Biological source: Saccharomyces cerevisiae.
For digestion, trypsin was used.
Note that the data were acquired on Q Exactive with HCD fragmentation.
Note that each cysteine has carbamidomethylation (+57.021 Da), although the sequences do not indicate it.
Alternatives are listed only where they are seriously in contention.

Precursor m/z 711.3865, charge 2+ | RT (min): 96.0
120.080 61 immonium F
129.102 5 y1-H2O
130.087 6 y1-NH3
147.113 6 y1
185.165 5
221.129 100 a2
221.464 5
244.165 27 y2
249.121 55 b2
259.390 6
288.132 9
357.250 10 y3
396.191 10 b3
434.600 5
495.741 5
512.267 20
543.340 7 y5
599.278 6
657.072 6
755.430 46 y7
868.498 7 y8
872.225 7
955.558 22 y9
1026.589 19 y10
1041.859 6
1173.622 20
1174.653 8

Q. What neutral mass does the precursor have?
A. Computed: 1420.758 Da. Method: (m/z − 1.00728) × 2.

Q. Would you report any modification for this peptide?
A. No reportable modification.

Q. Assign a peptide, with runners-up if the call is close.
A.
#1 TFFASLPDSVLPK [near certain]

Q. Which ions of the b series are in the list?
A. b2 and b3.

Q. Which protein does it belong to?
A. RHO GTPase-activating protein RGD1 (RGD1, P38339), residues 553 to 565.

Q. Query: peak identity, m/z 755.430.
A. Ion y7 is the peak at m/z 755.430: the last 7 residues (PDSVLPK), charge 1+.